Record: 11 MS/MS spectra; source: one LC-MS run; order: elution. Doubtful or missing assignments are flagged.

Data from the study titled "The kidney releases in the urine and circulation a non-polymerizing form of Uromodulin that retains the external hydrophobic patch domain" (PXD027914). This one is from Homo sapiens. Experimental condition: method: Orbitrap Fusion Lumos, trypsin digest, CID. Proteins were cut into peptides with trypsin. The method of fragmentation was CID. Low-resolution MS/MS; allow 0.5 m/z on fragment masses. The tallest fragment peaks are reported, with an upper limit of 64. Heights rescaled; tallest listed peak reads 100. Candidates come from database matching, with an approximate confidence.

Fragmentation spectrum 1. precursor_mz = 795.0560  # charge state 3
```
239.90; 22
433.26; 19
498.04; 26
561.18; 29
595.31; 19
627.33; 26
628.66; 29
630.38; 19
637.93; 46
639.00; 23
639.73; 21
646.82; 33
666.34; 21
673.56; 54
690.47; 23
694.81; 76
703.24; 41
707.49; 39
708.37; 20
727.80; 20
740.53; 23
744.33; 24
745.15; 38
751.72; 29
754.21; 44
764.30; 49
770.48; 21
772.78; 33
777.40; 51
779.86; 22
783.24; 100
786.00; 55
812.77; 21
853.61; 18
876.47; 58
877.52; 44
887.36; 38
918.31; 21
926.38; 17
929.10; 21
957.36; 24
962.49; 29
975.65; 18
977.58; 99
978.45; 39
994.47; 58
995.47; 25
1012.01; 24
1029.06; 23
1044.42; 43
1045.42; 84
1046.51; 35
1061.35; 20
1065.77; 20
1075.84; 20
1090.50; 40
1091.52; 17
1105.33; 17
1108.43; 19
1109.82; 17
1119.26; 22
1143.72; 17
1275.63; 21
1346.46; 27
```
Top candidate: N(+0.98)NATVHEQVGGPSLTSDLQAQSK selected as M+1
Posterior probability: 80%
Next best: N(+0.98)N(+0.98)ATVHEQVGGPSLTSDLQAQSK (5%)
Marked peaks under the best match:
433.26 → y4
561.18 → y5 +Q
876.47 → y8 +SDL
977.58 → y9 +T
1090.50 → y10 +L
637.93 → y12^2+ +PS
666.34 → y13^2+ +G
744.33 → y15^2+ +VG
994.47 → b9
498.04 → b9^2+
1108.43 → b11 +GG
646.82 → b13^2+ +PS
703.24 → b14^2+ +L
754.21 → b15^2+ +T
975.65 → b19^2+
694.81 → y14^2+ or y20^3+
978.45 → y9 M+1
995.47 → b9 M+1
1091.52 → y10 M+1

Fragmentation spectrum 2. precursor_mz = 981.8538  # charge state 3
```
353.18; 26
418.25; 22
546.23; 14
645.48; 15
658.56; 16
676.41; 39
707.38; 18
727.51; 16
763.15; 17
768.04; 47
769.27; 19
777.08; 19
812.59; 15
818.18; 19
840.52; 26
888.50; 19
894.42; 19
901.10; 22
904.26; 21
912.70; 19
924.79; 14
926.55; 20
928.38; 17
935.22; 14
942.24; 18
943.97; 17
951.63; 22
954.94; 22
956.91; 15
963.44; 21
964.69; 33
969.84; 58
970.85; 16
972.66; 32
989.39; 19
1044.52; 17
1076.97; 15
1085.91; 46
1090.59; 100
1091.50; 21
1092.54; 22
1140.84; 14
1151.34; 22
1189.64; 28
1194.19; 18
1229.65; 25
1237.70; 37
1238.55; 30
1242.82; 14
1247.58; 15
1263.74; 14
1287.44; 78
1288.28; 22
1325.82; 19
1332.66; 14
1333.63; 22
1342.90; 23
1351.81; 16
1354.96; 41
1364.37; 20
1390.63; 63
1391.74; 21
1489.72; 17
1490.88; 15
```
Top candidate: QIQVSWLREGKQVGSGVTTDQVQAEAK selected as M+1
Posterior probability: 98%
Next best: none found
PTMs: none
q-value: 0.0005
Marked peaks:
418.25 → y4
546.23 → y5 +Q
645.48 → y6 +V
888.50 → y8 +DQ
989.39 → y9 +T
1090.59 → y10 +T
1189.64 → y11 +V
1333.63 → y13 +SG
1390.63 → y14 +G
1489.72 → y15 +V
1044.52 → y20^2+
1194.19 → y22^2+ +WL
1237.70 → y23^2+ +S
1287.44 → y24^2+ +V
1325.82 → b11
727.51 → b12^2+ +Q
777.08 → b13^2+ +V
1085.91 → b20^2+
1229.65 → y12-NH3
353.18 → b3-NH3
768.04 → b13-H2O^2+
1091.50 → y10 M+1
1391.74 → y14 M+1
1490.88 → y15 M+1

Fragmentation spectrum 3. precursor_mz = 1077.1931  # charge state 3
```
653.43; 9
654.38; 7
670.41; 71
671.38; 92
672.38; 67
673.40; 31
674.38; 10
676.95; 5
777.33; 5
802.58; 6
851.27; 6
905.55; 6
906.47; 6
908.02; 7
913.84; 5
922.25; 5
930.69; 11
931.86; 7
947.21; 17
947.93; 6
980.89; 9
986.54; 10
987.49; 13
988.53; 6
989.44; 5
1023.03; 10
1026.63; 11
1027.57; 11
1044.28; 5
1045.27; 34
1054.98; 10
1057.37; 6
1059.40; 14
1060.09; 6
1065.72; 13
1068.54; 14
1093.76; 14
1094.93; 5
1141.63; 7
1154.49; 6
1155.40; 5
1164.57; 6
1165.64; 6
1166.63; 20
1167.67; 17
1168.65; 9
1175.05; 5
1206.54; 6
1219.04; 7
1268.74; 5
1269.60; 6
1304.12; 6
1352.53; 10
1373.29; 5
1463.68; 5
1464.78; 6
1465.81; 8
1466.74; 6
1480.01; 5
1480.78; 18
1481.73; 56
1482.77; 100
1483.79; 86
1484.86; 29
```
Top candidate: QQTQHAVEGDC(+57.02)DIHVLKQ(+0.98)DGQFSVLFTK
Posterior probability: 40%
Next best: QQTQHAVEGDC(+57.02)DIHVLKQDGQ(+0.98)FSVLFTK (5%)
The site of the modification is ambiguous.
Marked peaks under the best match:
1026.63 → y9
1141.63 → y10 +D
1068.54 → y18^2+
1154.49 → y20^2+ +GD
1219.04 → y21^2+ +E
1304.12 → y23^2+ +AV
1482.77 → b13
980.89 → b17^2+
1045.27 → b18^2+ +Q(+0.98)
1093.76 → b19-H2O^2+
1352.53 → b12-NH3 or b24-H2O^2+
1483.79 → b13 M+1

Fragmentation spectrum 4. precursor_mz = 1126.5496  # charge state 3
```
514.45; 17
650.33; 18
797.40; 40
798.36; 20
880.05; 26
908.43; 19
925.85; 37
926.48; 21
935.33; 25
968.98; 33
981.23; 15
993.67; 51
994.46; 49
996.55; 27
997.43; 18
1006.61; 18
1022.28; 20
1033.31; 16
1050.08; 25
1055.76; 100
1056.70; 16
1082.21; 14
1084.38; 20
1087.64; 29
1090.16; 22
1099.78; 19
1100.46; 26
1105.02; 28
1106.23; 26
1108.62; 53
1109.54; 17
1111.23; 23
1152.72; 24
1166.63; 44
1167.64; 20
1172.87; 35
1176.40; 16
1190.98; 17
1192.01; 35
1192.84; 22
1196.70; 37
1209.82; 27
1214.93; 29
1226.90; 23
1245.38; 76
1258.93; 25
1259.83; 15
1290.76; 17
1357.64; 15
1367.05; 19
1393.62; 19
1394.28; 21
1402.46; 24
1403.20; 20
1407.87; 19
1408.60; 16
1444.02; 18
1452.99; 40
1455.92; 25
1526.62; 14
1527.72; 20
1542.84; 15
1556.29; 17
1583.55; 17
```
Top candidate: VIFITANEANHN(+0.98)SN(+0.98)TTTDEHGLAQFSITTTK
Posterior probability: 20%
Next best: VIFITANEAN(+0.98)HNSN(+0.98)TTTDEHGLAQFSITTTK (15%); VIFITANEANHN(+0.98)SNTTTDEHGLAQFSITTTK selected as M+1 (15%); VIFITANEAN(+0.98)HN(+0.98)SNTTTDEHGLAQFSITTTK (10%)
Marked peaks under the best match:
650.33 → y6
797.40 → y7 +F
996.55 → y9 +AQ
1166.63 → y11 +GL
925.85 → y17^2+
1084.38 → y20^2+ +N(+0.98)SN(+0.98)
1245.38 → y23^2+ +ANH
1367.05 → y25^2+ +NE
1452.99 → y27^2+ +TA
1583.55 → y29^2+ +FI
1527.72 → b14
1192.01 → b22^2+
1408.60 → b26^2+
908.43 → y8-NH3
1455.92 → b27-H2O^2+
798.36 → y7 M+1
997.43 → y9 M+1
1167.64 → y11 M+1

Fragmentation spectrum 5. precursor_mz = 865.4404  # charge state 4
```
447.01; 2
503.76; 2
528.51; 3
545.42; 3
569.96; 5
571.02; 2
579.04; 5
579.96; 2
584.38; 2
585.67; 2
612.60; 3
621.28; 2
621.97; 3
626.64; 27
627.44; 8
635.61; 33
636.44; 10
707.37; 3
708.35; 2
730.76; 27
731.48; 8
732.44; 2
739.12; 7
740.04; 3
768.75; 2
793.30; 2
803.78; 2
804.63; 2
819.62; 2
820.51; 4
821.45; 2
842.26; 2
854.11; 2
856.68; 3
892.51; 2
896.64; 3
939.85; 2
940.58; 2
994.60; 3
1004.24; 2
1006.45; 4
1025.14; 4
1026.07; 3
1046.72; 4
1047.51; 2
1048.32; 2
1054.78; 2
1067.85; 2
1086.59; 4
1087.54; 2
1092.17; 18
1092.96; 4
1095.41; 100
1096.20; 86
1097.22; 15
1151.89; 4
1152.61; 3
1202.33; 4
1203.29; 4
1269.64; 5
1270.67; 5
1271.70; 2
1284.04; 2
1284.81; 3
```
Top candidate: GQPREPQVYTLPPSQEEMTKN(+0.98)QVSLTC(+57.02)LVK
Posterior probability: 35%
Next best: GQPREPQVYTLPPSQ(+0.98)EEMTKNQVSLTC(+57.02)LVK (25%); GQPREPQVYTLPPSQEEMTKNQ(+0.98)VSLTC(+57.02)LVK (15%); GQPREPQVYTLPPSQEEMTKNQVSLTC(+57.02)LVK selected as M+1 (5%)
Marked peaks under the best match:
820.51 → y7
1095.41 → y19^2+
730.76 → y19^3+
1092.17 → y28^3+
793.30 → b7
892.51 → b8 +V
1269.64 → b11 +YTL
635.61 → b11^2+
1270.67 → b22^2+
626.64 → b11-H2O^2+
821.45 → y7 M+1

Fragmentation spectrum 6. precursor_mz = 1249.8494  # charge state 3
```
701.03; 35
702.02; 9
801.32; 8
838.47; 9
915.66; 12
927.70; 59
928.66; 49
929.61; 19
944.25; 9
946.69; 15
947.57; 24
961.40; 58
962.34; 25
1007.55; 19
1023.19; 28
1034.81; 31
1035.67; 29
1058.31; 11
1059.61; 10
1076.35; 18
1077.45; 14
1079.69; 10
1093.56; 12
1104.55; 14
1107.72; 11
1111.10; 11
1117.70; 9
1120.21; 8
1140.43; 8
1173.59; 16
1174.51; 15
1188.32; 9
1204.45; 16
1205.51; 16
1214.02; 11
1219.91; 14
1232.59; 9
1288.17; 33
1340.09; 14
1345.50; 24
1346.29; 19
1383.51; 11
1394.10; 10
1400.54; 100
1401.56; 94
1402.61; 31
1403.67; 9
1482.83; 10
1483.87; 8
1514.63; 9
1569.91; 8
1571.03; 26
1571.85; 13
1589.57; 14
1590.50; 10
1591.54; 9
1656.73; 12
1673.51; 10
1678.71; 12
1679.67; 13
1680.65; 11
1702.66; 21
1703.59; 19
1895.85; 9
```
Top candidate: C(+57.02)FEGC(+57.02)EC(+57.02)DDRFLLSQ(+0.98)GVC(+57.02)IPVQDC(+57.02)GC(+57.02)THNGR
Posterior probability: 35%
Next best: C(+57.02)FEGC(+57.02)EC(+57.02)DDRFLLSQGVC(+57.02)IPVQ(+0.98)DC(+57.02)GC(+57.02)THNGR (25%); C(+57.02)FEGC(+57.02)EC(+57.02)DDRFLLSQGVC(+57.02)IPVQDC(+57.02)GC(+57.02)THNGR selected as M+1 (20%)
Marked peaks under the best match:
801.32 → y7
961.40 → y8 +C(+57.02)
1076.35 → y9 +D
1204.45 → y10 +Q
1400.54 → y12 +PV
701.03 → y12^2+
915.66 → y16^2+
1288.17 → y22^2+
1345.50 → y23^2+ +D
1058.31 → b8
1589.57 → b12
1702.66 → b13 +L
1383.51 → y12-NH3
1214.02 → b20-H2O^2+
1394.10 → b23^2+ or y24-H2O^2+
962.34 → y8 M+1
1077.45 → y9 M+1
1401.56 → y12 M+1
1590.50 → b12 M+1
1703.59 → b13 M+1

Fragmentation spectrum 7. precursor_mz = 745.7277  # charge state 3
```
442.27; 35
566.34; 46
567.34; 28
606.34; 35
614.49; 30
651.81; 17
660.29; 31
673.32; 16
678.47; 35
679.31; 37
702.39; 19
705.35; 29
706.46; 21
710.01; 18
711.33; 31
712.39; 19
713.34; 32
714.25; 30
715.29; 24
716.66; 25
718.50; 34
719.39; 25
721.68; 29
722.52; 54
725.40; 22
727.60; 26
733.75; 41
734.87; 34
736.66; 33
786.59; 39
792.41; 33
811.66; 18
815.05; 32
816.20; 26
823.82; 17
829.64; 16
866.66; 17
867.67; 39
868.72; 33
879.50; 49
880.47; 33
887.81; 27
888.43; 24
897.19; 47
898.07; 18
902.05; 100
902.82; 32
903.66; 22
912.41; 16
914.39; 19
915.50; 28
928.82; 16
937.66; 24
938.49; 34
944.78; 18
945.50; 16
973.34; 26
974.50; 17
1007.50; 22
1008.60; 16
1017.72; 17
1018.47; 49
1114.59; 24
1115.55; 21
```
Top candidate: VTLQPYNVAQLQSSVDLSGSK selected as M+1
Posterior probability: 90%
Next best: none found
PTMs: none
Marked peaks:
606.34 → y6
705.35 → y7 +V
792.41 → y8 +S
879.50 → y9 +S
1007.50 → y10 +Q
660.29 → y13^2+ +AQL
710.01 → y14^2+ +V
897.19 → y17^2+ +PYN
1017.72 → y19^2+ +LQ
442.27 → b4
702.39 → b6 +PY
915.50 → b8 +NV
1114.59 → b10 +AQ
614.49 → b11^2+ +L
678.47 → b12^2+ +Q
815.05 → b15^2+ +SSV
880.47 → y9 M+1
1008.60 → y10 M+1
1115.55 → b10 M+1

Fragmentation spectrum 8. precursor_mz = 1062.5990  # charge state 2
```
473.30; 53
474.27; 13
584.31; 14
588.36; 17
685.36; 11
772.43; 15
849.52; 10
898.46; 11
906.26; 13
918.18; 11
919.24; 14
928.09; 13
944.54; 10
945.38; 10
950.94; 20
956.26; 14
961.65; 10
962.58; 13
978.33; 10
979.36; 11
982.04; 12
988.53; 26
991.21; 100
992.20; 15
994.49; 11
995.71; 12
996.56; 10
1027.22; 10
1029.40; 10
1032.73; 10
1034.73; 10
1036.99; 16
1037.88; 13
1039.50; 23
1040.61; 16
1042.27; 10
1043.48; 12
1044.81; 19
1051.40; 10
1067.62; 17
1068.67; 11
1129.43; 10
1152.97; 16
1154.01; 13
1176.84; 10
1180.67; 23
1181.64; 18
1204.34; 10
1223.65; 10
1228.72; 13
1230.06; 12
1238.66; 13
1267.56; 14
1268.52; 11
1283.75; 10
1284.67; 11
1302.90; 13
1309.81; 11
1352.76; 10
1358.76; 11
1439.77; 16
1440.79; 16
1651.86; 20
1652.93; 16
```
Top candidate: VTVNGVDMKLPVVLAN(+0.98)GQIR
Posterior probability: 90%
Next best: none found
PTMs: deamidation on N16
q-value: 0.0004
Marked peaks:
473.30 → y4
588.36 → y5 +N(+0.98)
772.43 → y7 +LA
1067.62 → y10 +PVV
1180.67 → y11 +L
1439.77 → y13 +MK
962.58 → y18^2+
685.36 → b7
944.54 → b9 +MK
1352.76 → b13
1651.86 → b16 +LAN(+0.98)
1039.50 → b10-H2O
474.27 → y4 M+1
1040.61 → b10-H2O M+1
1068.67 → y10 M+1
1181.64 → y11 M+1
1440.79 → y13 M+1
1652.93 → b16 M+1

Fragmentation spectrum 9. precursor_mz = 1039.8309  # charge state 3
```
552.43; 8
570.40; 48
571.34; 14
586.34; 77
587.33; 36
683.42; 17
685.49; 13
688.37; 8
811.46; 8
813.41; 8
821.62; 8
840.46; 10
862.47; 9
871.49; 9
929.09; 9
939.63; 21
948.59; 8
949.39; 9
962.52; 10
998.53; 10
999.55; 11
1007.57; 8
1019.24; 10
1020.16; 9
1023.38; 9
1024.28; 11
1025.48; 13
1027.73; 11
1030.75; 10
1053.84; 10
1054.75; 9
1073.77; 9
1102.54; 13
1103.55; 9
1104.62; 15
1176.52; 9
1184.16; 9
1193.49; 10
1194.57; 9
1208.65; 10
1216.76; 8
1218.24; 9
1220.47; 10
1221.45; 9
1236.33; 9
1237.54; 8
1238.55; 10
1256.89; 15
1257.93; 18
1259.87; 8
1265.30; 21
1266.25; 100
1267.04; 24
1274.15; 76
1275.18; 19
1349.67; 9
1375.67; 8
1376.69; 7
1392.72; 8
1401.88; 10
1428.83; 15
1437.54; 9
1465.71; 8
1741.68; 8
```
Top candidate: VTISC(+57.02)SGSSSNIGN(+0.98)NYVSWYQQLPGTAPK selected as M+1
Posterior probability: 90%
Next best: none found
PTMs: carbamidomethylation on C5 and deamidation on N14
Marked peaks:
570.40 → y6
683.42 → y7 +L
811.46 → y8 +Q
939.63 → y9 +Q
1102.54 → y10 +Y
1375.67 → y12 +SW
962.52 → y17^2+
1019.24 → y18^2+ +I
1193.49 → b12
1741.68 → b17
871.49 → b17^2+
1274.15 → b23^2+
1401.88 → b26^2+ +PGT
1437.54 → b27^2+ +A
948.59 → b10-H2O
1176.52 → b12-NH3
1208.65 → b22-H2O^2+
1265.30 → b23-H2O^2+
1392.72 → b26-H2O^2+
571.34 → y6 M+1
1103.55 → y10 M+1
1194.57 → b12 M+1
1376.69 → y12 M+1

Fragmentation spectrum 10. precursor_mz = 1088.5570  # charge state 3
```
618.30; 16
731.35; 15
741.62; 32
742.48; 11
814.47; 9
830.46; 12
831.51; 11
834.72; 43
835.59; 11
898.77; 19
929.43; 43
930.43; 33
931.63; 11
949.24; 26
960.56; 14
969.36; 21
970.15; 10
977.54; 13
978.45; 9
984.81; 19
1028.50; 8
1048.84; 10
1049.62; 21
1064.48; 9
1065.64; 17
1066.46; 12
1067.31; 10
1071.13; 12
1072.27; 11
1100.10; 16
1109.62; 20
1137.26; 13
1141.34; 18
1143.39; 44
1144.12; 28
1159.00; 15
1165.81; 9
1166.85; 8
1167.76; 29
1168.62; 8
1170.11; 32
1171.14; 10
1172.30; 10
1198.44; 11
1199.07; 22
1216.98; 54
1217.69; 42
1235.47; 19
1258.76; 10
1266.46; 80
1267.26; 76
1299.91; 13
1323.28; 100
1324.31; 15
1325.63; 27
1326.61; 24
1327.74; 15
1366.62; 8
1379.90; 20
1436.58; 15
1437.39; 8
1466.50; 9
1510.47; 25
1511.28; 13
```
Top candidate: DQFNLIVFSTEATQ(+0.98)WRPSLVPASAENVNK selected as M+1
Posterior probability: 90%
Next best: none found
PTMs: deamidation on Q14
Marked peaks:
929.43 → y9
1028.50 → y10 +V
1325.63 → y13 +PSL
741.62 → y14^2+ +R
834.72 → y15^2+ +W
1049.62 → y19^2+
1100.10 → y20^2+ +T
1143.39 → y21^2+ +S
1216.98 → y22^2+ +F
1266.46 → y23^2+ +V
1323.28 → y24^2+ +I
1379.90 → y25^2+ +L
1510.47 → y27^2+ +FN
618.30 → b5
731.35 → b6 +I
830.46 → b7 +V
977.54 → b8 +F
1064.48 → b9 +S
969.36 → b16^2+
1167.76 → b20^2+
814.47 → y8-H2O
960.56 → b8-NH3 or b16-H2O^2+
930.43 → y9 M+1
978.45 → b8 M+1
1326.61 → y13 M+1

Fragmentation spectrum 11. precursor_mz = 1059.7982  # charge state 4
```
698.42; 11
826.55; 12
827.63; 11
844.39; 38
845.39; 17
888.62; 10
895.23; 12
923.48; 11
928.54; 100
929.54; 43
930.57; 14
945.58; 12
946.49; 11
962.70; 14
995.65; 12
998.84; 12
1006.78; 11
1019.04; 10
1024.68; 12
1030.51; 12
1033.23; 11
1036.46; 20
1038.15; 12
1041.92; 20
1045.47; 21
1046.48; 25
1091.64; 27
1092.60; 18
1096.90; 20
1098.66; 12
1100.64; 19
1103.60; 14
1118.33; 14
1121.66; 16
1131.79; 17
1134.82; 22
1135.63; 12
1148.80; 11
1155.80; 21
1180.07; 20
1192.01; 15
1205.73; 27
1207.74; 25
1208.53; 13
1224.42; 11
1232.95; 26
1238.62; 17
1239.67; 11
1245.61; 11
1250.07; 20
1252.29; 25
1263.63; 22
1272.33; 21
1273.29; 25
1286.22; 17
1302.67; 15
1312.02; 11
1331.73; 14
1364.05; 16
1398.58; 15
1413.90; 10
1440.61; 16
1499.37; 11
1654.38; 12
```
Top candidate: ANPTVTLFPPSSEELQANKATLVC(+57.02)LISDFYPGAVTVAWK selected as M+1
Posterior probability: 30%
Next best: ANPTVTLFPPSSEELQAN(+0.98)KATLVC(+57.02)LISDFYPGAVTVAWK (10%); ANPTVTLFPPSSEELQ(+0.98)ANKATLVC(+57.02)LISDFYPGAVTVAWK (5%)
Marked peaks under the best match:
928.54 → y9
1091.64 → y10 +Y
1238.62 → y11 +F
1440.61 → y13 +SD
844.39 → b8
1155.80 → b22^2+
1398.58 → b26^2+
1499.37 → b28^2+ +SD
1654.38 → b30^2+ +FY
923.48 → b9-H2O
845.39 → b8 M+1
929.54 → y9 M+1
1092.60 → y10 M+1
1239.67 → y11 M+1